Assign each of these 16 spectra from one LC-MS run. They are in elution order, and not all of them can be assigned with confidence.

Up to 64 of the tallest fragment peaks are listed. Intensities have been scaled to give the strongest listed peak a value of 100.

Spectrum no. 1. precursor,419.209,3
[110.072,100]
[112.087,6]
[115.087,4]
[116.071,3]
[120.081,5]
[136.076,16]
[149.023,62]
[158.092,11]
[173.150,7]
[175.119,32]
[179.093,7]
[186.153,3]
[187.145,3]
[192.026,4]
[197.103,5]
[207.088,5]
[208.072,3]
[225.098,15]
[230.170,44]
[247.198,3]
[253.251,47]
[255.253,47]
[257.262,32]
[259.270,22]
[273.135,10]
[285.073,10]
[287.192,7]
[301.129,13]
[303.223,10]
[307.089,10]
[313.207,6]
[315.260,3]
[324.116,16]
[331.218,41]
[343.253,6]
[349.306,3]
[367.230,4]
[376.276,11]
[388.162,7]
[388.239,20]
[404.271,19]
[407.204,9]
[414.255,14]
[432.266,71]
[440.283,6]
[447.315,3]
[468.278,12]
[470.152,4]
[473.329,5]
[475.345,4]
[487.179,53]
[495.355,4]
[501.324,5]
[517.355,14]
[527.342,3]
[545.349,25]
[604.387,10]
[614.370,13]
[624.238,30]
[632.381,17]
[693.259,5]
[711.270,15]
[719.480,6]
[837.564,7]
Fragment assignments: imm(H) 110.072, imm(R-NH3) 112.087, imm(Y) 136.076, y_1-NH3+ 158.092, y_1+ 175.119, SH-CO internal 197.103, SH-H2O internal 207.088, SH internal 225.098, cleaved tag 230.170, HY-CO internal 273.135, HY internal 301.129, a_1+ 303.223, y_2-NH3+ 307.089, y_2+ 324.116, b_1+ 331.218, SHY internal 388.162, a_2+ 404.271, b_2-H2O+ 414.255, b_2+ 432.266, y_3-NH3+ 470.152, y_3+ 487.179, a_3+ 517.355, b_3-H2O+ 527.342, b_3+ 545.349, a_4+ 604.387, b_4-H2O+ 614.370, y_4+ 624.238, b_4+ 632.381, y_5-H2O+ 693.259, y_5+ 711.270
Putative peptide: [+229.1629]-TTLSHYC[+45.9877]R
Probability correct: 0.90

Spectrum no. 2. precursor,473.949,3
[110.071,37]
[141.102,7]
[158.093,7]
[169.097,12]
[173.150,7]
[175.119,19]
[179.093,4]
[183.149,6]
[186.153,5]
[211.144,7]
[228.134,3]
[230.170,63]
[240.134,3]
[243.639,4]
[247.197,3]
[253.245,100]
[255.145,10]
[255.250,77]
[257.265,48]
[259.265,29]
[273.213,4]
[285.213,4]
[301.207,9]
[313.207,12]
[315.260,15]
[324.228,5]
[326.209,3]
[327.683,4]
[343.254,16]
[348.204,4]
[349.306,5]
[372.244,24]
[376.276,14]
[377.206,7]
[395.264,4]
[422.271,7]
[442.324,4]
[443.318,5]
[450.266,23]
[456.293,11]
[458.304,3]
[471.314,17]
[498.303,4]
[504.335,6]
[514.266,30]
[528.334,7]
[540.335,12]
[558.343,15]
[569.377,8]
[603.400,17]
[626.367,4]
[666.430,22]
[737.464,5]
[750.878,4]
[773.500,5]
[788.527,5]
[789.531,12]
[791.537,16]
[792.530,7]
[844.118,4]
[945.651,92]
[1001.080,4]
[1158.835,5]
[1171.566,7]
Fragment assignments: imm(H) 110.071, y_1-NH3+ 158.093, y_1+ 175.119, cleaved tag 230.170, y_2-NH3+ 255.145, b_1+ 377.206, b_2-CH4SO+ 450.266, y_4+ 456.293, b_2+ 514.266, y_5+ 569.377, y_6+ 666.430, y_7+ 737.464
Putative peptide: [+229.1629]-M[+15.9949]HPAAPLLAPR isolated at M+1
Probability correct: 0.90
Calculated monoisotopic mass: 1417.8067 Da

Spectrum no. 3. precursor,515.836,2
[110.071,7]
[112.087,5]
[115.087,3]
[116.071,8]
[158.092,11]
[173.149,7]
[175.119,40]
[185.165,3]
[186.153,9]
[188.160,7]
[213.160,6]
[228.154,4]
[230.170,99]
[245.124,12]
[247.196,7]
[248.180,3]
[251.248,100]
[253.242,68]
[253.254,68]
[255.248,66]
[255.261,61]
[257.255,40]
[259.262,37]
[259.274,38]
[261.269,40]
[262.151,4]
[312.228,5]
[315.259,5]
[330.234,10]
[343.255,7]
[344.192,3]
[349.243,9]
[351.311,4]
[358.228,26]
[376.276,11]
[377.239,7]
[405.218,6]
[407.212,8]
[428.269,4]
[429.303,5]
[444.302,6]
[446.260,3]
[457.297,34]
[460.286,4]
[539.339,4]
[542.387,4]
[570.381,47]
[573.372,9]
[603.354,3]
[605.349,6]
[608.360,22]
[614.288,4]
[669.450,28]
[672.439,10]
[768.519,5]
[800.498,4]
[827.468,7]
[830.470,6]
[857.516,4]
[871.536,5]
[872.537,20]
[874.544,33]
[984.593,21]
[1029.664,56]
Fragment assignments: imm(R-NH3) 112.087, y_1-NH3+ 158.092, y_1+ 175.119, cleaved tag 230.170, y_2-NH3+ 245.124, y_2+ 262.151, VLV internal 312.228, a_1+ 330.234, y_3-NH3+ 344.192, b_1+ 358.228, a_2+ 429.303, b_2+ 457.297, y_4+ 460.286, a_3+ 542.387, b_3+ 570.381, y_5+ 573.372, b_4+ 669.450, y_6+ 672.439, b_5+ 768.519, precursor+ 1029.664
Putative peptide: [+229.1629]-QVLVVSR isolated at M+1
Probability correct: 0.99
Calculated monoisotopic mass: 1028.6545 Da

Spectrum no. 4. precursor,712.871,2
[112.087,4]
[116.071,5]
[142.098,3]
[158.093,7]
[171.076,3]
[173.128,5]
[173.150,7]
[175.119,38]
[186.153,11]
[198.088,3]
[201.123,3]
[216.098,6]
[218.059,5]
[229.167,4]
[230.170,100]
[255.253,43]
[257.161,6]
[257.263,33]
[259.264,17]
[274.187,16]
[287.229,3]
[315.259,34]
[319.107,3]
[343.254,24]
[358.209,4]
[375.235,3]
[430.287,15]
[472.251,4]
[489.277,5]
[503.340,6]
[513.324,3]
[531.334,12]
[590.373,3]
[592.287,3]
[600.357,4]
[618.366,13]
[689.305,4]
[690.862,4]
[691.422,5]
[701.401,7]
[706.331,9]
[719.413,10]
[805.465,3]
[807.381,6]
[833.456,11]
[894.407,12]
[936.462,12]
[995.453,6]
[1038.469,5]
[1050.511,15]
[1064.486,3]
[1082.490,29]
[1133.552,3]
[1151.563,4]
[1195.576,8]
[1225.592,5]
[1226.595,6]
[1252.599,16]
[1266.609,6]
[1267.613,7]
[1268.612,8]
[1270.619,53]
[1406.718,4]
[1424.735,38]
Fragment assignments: imm(R-NH3) 112.087, y_1-NH3+ 158.093, TV-CO internal 173.128, y_1+ 175.119, TN-H2O internal 198.088, TV internal 201.123, TN internal 216.098, NC internal 218.059, cleaved tag 230.170, y_2-NH3+ 257.161, y_2+ 274.187, a_1+ 315.259, TNC internal 319.107, b_1+ 343.254, y_3-NH3+ 358.209, y_3+ 375.235, b_2+ 430.287, y_4-NH3+ 472.251, y_4+ 489.277, a_3+ 503.340, b_3-H2O+ 513.324, b_3+ 531.334, a_4+ 590.373, y_5+ 592.287, b_4-H2O+ 600.357, b_4+ 618.366, y_6-NH3+ 689.305, a_5+ 691.422, b_5-H2O+ 701.401, y_6+ 706.331, b_5+ 719.413, a_6+ 805.465, y_7+ 807.381, b_6+ 833.456, y_8+ 894.407, b_7+ 936.462, y_9+ 995.453, b_8+ 1050.511, y_10-H2O+ 1064.486, y_10+ 1082.490, b_9-H2O+ 1133.552, b_9+ 1151.563, precursor+ 1424.735
Putative peptide: [+229.1629]-ISTSTNCNTVR
Probability correct: 0.90

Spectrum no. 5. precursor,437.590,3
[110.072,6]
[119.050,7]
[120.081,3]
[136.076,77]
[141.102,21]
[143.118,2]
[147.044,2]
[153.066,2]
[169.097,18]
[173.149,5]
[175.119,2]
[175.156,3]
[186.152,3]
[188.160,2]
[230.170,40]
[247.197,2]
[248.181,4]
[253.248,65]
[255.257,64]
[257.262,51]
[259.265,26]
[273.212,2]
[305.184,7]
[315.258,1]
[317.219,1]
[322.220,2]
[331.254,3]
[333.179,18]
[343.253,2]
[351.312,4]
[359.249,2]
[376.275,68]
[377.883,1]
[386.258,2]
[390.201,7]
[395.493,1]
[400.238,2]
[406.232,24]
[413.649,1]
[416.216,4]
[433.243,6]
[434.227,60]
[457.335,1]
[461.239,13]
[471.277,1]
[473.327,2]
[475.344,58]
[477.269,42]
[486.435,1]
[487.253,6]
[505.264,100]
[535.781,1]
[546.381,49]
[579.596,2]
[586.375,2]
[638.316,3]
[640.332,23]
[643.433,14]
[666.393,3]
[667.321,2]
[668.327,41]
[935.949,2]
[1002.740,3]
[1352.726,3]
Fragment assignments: imm(Y) 136.076, PA-CO internal 141.102, PA internal 169.097, cleaved tag 230.170, a_1+ 305.184, y_4++ 322.220, b_1+ 333.179, y_1-NH3+ 359.249, y_1+ 376.275, a_2+ 406.232, b_2-H2O+ 416.216, b_2+ 434.227, y_2-H2O+ 457.335, y_2+ 475.344, a_3+ 477.269, b_3-H2O+ 487.253, b_3+ 505.264, y_3+ 546.381, a_4+ 640.332, y_4+ 643.433, b_4+ 668.327
Putative peptide: [+229.1629]-CTAYPAVK[+229.1629]
Probability correct: 0.90

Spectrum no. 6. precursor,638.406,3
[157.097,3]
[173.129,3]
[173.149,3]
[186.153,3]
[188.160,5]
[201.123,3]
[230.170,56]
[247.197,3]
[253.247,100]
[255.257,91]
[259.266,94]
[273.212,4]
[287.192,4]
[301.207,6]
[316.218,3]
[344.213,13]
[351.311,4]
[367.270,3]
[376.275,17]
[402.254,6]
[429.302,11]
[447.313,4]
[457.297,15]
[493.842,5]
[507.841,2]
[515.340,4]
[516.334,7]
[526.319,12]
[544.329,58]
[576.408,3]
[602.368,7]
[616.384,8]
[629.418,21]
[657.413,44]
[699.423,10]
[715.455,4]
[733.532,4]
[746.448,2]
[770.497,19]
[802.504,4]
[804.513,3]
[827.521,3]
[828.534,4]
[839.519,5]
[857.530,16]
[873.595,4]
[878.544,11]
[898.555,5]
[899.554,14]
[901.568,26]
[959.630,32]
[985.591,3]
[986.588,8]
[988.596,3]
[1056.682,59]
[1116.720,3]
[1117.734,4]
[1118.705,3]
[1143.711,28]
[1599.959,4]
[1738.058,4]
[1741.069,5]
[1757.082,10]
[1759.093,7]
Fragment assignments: cleaved tag 230.170, y_1+ 376.275, b_6++ 507.841, y_3+ 602.368, y_4+ 699.423, y_6+ 899.554
Putative peptide: [+229.1629]-K[+229.1629]GGLSIISPPEK[+229.1629]
Probability correct: 0.30

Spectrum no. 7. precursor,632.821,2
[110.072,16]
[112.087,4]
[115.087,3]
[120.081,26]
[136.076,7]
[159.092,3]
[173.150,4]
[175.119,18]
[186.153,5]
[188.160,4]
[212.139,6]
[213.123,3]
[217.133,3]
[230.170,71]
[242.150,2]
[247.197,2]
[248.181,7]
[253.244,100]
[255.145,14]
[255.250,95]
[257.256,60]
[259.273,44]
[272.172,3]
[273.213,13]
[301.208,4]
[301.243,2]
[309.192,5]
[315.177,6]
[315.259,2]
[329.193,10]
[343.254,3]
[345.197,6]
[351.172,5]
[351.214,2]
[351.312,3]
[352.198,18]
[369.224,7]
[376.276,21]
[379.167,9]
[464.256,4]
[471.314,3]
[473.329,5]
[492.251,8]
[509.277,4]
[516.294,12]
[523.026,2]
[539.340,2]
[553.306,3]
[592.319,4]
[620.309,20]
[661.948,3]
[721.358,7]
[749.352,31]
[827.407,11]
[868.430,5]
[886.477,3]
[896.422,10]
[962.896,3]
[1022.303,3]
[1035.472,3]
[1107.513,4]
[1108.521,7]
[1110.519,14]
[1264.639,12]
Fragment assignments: imm(R-NH3) 112.087, imm(F) 120.081, y_1+ 175.119, cleaved tag 230.170, y_2-NH3+ 255.145, y_2+ 272.172, a_1+ 351.172, y_3-H2O+ 351.214, y_3-NH3+ 352.198, y_3+ 369.224, b_1+ 379.167, a_2+ 464.256, b_2+ 492.251, y_4+ 516.294, a_3+ 592.319, b_3+ 620.309, a_4+ 721.358, b_4+ 749.352, a_5+ 868.430, y_7+ 886.477, b_5+ 896.422, precursor+ 1264.639
Putative peptide: [+229.1629]-C[+45.9877]LQEFPPR
Probability correct: 0.90

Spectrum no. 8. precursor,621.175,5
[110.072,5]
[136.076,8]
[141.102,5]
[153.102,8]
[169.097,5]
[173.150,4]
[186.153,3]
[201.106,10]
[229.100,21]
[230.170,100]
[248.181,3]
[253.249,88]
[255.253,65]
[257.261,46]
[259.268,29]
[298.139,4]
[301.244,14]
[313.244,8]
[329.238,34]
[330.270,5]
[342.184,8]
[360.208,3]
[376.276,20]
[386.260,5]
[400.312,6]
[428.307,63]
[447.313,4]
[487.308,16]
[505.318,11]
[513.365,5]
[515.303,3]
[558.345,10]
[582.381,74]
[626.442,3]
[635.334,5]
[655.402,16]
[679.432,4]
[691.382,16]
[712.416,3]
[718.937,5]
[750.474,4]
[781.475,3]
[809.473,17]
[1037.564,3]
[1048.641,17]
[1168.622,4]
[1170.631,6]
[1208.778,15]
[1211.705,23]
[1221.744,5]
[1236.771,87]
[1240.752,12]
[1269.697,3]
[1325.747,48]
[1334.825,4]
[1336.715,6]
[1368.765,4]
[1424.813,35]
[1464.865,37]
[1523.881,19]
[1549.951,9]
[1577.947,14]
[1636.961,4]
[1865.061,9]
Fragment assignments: imm(Y) 136.076, PA-CO internal 141.102, PA internal 169.097, PM-CO internal 201.106, PM internal 229.100, cleaved tag 230.170, PAE internal 298.139, a_1+ 301.244, b_1+ 329.238, PMI internal 342.184, y_1+ 376.276, a_2+ 400.312, b_2+ 428.307, y_2-H2O+ 487.308, y_2+ 505.318, AEK[+229.1629] internal 558.345, b_4+ 582.381, PAEK[+229.1629] internal 655.402, b_5+ 679.432, y_4+ 691.382, b_6+ 750.474, PGPAEK[+229.1629] internal 809.473, y_5+ 1048.641, a_8+ 1208.778, y_6+ 1211.705, b_8+ 1236.771, y_7+ 1325.747, y_8+ 1424.813, b_10+ 1464.865, y_9+ 1523.881, a_11+ 1549.951, b_11+ 1577.947, y_10+ 1636.961, y_12+ 1865.061
Putative peptide: [+229.1629]-VVPGPAEK[+229.1629]PMIVVNYK[+229.1629]GEEK[+229.1629] isolated at M+1
Probability correct: 0.99
Calculated monoisotopic mass: 3099.8178 Da

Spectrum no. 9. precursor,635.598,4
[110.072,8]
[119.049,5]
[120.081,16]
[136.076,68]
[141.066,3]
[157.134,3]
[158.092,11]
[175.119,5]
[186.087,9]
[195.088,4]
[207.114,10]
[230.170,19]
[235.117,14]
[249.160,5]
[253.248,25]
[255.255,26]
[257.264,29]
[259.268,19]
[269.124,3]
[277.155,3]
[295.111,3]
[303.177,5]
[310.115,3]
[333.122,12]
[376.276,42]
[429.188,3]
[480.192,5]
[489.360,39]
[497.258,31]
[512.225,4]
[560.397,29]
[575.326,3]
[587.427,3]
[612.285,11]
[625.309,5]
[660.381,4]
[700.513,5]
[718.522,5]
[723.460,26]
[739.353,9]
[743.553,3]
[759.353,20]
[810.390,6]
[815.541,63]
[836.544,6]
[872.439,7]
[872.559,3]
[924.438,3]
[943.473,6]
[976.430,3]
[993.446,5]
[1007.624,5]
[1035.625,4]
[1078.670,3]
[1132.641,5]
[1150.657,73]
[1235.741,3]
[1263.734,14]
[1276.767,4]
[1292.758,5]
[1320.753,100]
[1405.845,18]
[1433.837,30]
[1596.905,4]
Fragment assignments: imm(H) 110.072, imm(F) 120.081, imm(Y) 136.076, y_1-NH3+ 158.092, y_1+ 175.119, GH internal 195.088, cleaved tag 230.170, LY-CO internal 249.160, LY internal 277.155, y_3+ 303.177, DGH internal 310.115, y_5+ 497.258, b_1+ 587.427, y_6+ 612.285, b_2+ 700.513, y_7+ 759.353, b_3+ 815.541, y_8+ 872.439, b_4+ 872.559, y_9+ 943.473, a_5+ 1007.624, b_5+ 1035.625, b_6-H2O+ 1132.641, b_6+ 1150.657, a_7+ 1235.741, b_7+ 1263.734, a_8+ 1292.758, b_8+ 1320.753, a_9+ 1405.845, b_9+ 1433.837, b_10+ 1596.905
Putative peptide: [+229.1629]-K[+229.1629]LN[+0.9840]GYDLGLYAIFDGHAGR
Probability correct: 0.99
Calculated monoisotopic mass: 2538.3637 Da

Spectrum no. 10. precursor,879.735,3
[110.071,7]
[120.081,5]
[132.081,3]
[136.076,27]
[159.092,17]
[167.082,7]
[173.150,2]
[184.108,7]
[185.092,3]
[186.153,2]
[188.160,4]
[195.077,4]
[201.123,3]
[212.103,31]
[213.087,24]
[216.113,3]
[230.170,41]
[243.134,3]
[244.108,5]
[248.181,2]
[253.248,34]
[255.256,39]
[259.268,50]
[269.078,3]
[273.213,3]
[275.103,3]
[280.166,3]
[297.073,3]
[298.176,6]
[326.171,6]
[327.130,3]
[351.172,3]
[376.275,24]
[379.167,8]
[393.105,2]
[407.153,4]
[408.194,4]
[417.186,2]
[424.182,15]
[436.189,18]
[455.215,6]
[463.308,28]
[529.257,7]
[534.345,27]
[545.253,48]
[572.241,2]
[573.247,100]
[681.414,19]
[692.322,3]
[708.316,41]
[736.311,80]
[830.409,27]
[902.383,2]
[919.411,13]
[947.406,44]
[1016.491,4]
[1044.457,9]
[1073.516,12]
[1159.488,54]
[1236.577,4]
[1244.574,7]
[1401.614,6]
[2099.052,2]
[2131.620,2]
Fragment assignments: imm(H) 110.071, imm(F) 120.081, imm(Y) 136.076, imm(W) 159.092, PN-CO internal 184.108, PD-CO internal 185.092, PN internal 212.103, PD internal 213.087, GW-CO internal 216.113, cleaved tag 230.170, IE internal 243.134, GW internal 244.108, C[+45.9877]F-CO internal 269.078, C[+45.9877]F internal 297.073, PDI internal 326.171, NPD internal 327.130, a_1+ 351.172, y_1+ 376.275, b_1+ 379.167, GWC[+45.9877] internal 393.105, a_2+ 408.194, b_5++ 417.186, PNPD internal 424.182, b_2+ 436.189, PDIE internal 455.215, y_2+ 463.308, y_3+ 534.345, a_3+ 545.253, b_3+ 573.247, y_4+ 681.414, a_4+ 708.316, b_4+ 736.311, y_5+ 830.409, a_6+ 919.411, b_6+ 947.406, y_6+ 1016.491, b_7+ 1044.457, y_7+ 1073.516, b_8+ 1159.488, y_8+ 1236.577, b_10+ 1401.614
Putative peptide: [+229.1629]-C[+45.9877]GHYPNPDIEYGWC[+45.9877]FASK[+229.1629]
Probability correct: 0.90

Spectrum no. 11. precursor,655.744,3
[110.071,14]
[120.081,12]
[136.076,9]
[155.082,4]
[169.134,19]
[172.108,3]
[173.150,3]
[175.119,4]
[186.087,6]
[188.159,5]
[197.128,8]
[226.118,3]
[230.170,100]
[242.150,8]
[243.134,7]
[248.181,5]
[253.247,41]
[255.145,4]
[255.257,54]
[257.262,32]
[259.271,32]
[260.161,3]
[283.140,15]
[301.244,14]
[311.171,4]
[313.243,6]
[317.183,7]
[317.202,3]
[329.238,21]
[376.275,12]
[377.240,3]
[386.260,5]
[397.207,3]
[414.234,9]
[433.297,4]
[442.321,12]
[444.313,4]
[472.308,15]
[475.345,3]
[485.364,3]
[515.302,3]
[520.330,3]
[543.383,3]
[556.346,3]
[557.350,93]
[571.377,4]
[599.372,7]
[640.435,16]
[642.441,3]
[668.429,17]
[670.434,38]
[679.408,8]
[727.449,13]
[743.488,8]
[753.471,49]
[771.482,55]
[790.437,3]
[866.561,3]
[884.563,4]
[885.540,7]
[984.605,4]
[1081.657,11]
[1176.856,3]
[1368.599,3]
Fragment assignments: cleaved tag 230.170, y_2-H2O+ 242.150, y_2-NH3+ 243.134, y_2+ 260.161, PGQ internal 283.140, a_1+ 301.244, y_3+ 317.183, b_1+ 329.238, y_4-NH3+ 397.207, y_4+ 414.234, b_2+ 442.321, b_3+ 557.350, VK[+229.1629]N internal 571.377, a_4+ 642.441, PVK[+229.1629]N internal 668.429, b_4+ 670.434, a_5+ 743.488, b_5-H2O+ 753.471, b_5+ 771.482, b_6-H2O+ 866.561, b_6+ 884.563, y_6+ 885.540, y_7+ 984.605, y_8+ 1081.657
Putative peptide: [+229.1629]-VLDLTIPVK[+229.1629]NPGQL
Probability correct: 0.65
Other contenders: [+229.1629]-VLDLTIPVNK[+229.1629]PGQL (prob. 0.05)
The peaks leave doubt about the order of one residue pair.

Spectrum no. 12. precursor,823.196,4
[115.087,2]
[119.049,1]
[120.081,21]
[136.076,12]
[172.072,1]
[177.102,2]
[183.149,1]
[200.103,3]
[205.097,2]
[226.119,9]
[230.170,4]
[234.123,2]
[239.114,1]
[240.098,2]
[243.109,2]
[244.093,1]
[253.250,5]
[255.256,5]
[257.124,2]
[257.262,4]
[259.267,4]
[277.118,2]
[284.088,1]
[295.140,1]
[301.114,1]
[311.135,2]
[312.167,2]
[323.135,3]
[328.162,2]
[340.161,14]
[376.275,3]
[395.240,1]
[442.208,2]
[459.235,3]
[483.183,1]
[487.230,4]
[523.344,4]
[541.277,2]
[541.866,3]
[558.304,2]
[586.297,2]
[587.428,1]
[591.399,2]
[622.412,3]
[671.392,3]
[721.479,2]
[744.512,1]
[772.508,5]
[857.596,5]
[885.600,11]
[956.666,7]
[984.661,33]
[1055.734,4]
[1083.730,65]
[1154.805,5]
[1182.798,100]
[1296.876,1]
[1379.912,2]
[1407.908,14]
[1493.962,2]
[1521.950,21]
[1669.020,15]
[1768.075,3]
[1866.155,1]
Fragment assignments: imm(F) 120.081, imm(Y) 136.076, QA internal 200.103, PQ internal 226.119, cleaved tag 230.170, QN internal 243.109, QAG internal 257.124, PQN internal 340.161, PQNF internal 487.230, PQNFV internal 586.297, b_1+ 587.428, a_3+ 744.512, b_3+ 772.508, a_4+ 857.596, b_4+ 885.600, a_5+ 956.666, b_5+ 984.661, a_6+ 1055.734, b_6+ 1083.730, a_7+ 1154.805, b_7+ 1182.798, a_9+ 1379.912, b_9+ 1407.908, a_10+ 1493.962, b_10+ 1521.950, b_11+ 1669.020, b_12+ 1768.075
Putative peptide: [+229.1629]-K[+229.1629]GQLVVVPQNFVVAEQAGEEEGLEYV
Probability correct: 0.90
Calculated monoisotopic mass: 3288.7648 Da

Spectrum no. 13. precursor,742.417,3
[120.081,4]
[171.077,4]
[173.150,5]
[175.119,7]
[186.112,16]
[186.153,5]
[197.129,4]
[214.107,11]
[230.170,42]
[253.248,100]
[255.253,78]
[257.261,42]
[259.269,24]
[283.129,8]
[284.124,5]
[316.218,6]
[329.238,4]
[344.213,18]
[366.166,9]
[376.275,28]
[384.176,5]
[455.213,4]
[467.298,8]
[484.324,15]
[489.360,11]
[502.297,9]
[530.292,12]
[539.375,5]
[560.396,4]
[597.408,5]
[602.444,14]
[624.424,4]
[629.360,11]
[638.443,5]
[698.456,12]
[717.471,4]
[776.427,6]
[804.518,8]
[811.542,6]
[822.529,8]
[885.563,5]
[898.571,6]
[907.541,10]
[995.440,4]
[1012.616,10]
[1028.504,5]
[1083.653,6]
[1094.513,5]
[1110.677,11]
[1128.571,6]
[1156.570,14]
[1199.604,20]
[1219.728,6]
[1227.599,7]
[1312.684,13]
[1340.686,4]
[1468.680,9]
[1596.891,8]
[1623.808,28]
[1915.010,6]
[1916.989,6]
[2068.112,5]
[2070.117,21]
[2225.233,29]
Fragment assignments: imm(F) 120.081, cleaved tag 230.170, PAD internal 284.124, a_1+ 316.218, b_1+ 344.213, y_1+ 376.275, y_2+ 489.360, a_2+ 502.297, b_2+ 530.292, y_3+ 602.444, b_3+ 629.360, y_4+ 717.471, b_4+ 776.427, y_6+ 885.563, b_6+ 1028.504, a_7+ 1128.571, b_7+ 1156.570, a_8+ 1199.604, b_8+ 1227.599, a_9+ 1312.684, b_9+ 1340.686, y_12+ 1596.891, b_12+ 1623.808, precursor+ 2225.233
Putative peptide: [+229.1629]-NWVFTEQALPADLIK[+229.1629], carrying a sodium ion in place of a proton (+21.982 Da) at an undetermined site
Probability correct: 0.90

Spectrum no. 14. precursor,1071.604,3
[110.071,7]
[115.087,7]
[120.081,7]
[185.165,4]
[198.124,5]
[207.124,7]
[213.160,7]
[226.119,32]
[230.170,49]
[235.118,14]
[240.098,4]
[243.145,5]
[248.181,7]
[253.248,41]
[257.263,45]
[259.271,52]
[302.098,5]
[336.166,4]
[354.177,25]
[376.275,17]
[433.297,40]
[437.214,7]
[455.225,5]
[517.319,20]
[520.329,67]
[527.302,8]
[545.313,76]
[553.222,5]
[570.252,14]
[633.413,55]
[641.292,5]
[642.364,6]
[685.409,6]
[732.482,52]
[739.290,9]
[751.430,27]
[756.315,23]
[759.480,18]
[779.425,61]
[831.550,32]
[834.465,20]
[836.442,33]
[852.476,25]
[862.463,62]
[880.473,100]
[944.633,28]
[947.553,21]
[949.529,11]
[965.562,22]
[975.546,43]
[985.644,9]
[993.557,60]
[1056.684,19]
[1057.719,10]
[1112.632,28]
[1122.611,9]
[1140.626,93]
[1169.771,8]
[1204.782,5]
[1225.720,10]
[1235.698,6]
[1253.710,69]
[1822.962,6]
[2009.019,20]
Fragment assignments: imm(H) 110.071, imm(F) 120.081, LV-CO internal 185.165, PQ-CO internal 198.124, PH-CO internal 207.124, LV internal 213.160, PQ internal 226.119, cleaved tag 230.170, PH internal 235.118, DAD internal 302.098, PHT internal 336.166, PQQ internal 354.177, y_1+ 376.275, y_2+ 433.297, PQQT internal 455.225, a_2+ 517.319, y_3+ 520.329, b_2-H2O+ 527.302, b_2+ 545.313, PQQTD internal 570.252, y_4+ 633.413, PQQTDA internal 641.292, b_3+ 642.364, y_5+ 732.482, a_4+ 751.430, b_4+ 779.425, y_6+ 831.550, a_5+ 852.476, b_5-H2O+ 862.463, b_5+ 880.473, y_7+ 944.633, a_6+ 965.562, b_6-H2O+ 975.546, b_6+ 993.557, y_8+ 1057.719, a_7+ 1112.632, b_7-H2O+ 1122.611, b_7+ 1140.626, y_9+ 1204.782, a_8+ 1225.720, b_8-H2O+ 1235.698, b_8+ 1253.710, b_13+ 1822.962, b_15+ 2009.019
Putative peptide: [+229.1629]-SK[+100.0160]PHTIFLPQQTDADFILVVLSGK[+229.1629]
Probability correct: 0.90
Calculated monoisotopic mass: 3211.7898 Da

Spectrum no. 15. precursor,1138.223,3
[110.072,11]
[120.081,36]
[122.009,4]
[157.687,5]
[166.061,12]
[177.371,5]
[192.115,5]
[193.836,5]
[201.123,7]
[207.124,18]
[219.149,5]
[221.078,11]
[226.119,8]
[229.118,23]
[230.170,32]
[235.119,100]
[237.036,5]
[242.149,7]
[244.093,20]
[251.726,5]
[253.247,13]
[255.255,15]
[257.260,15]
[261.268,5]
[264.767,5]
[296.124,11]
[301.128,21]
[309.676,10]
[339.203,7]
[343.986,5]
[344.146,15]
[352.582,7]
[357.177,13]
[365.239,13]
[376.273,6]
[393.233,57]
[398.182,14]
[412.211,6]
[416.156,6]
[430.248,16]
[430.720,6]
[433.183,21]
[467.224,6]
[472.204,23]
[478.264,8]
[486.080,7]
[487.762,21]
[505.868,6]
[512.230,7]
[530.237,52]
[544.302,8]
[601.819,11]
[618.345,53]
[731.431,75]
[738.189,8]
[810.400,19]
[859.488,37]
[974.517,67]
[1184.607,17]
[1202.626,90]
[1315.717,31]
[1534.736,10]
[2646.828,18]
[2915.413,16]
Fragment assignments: imm(H) 110.072, imm(F) 120.081, DL-CO internal 201.123, PH-CO internal 207.124, PQ internal 226.119, DL internal 229.118, cleaved tag 230.170, PH internal 235.119, SC[+45.9877] internal 237.036, QL internal 242.149, QD internal 244.093, y_2+ 296.124, HY internal 301.128, PQL internal 339.203, DLD internal 344.146, LQD internal 357.177, a_1+ 365.239, b_1+ 393.233, PHY internal 398.182, y_3-NH3+ 416.156, y_3+ 433.183, QDLD internal 472.204, y_4+ 530.237, b_3+ 618.345, b_4+ 731.431, b_5+ 859.488, b_6+ 974.517, b_8-H2O+ 1184.607, b_8+ 1202.626, b_9+ 1315.717
Putative peptide: [+229.1629]-YPQLQDLDLFVSC[+45.9877]VEINEGALM[+15.9949]LPHYN
Probability correct: 0.90

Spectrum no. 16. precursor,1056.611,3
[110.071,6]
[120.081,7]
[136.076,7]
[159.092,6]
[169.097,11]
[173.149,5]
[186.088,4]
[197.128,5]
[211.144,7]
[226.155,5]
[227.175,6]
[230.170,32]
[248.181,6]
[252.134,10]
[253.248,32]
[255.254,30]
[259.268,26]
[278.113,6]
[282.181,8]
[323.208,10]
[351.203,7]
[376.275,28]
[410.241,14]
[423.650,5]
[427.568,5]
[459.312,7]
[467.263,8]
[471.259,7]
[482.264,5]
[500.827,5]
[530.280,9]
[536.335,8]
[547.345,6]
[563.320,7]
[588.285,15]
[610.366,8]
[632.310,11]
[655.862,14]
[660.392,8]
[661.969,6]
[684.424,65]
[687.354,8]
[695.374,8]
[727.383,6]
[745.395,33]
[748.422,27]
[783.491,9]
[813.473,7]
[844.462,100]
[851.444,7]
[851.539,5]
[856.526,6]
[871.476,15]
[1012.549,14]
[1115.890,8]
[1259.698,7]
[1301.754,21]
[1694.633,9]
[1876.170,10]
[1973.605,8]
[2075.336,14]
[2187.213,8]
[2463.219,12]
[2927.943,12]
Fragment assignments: cleaved tag 230.170, PAI internal 282.181, y_1+ 376.275, PAIQ internal 410.241, y_2-CH4SO+ 459.312, PAIQG internal 467.263, b_4+ 632.310, y_4-CH4SO+ 684.424, b_5-H2O+ 727.383, b_5+ 745.395, y_4+ 748.422, y_5-CH4SO+ 783.491, b_6+ 844.462, b_8+ 1012.549
Putative peptide: [+229.1629]-DAESIVPAIQGIDALIILTSAVPQM[+15.9949]K[+229.1629]
Probability correct: 0.55
Other contenders: [+229.1629]-DAESIVPAIQGIDALIILTSAVP[+15.9949]QMK[+229.1629] (prob. 0.05)
The site of the modification is ambiguous.

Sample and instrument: Material from Lathyrus oleraceus subsp. oleraceus was analysed. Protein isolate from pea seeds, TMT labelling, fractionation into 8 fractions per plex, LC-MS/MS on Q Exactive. Experimental condition: material: seed protein isolate. Protein digestion was performed with trypsin. The mass spectrometer used for acquisition was Q Exactive.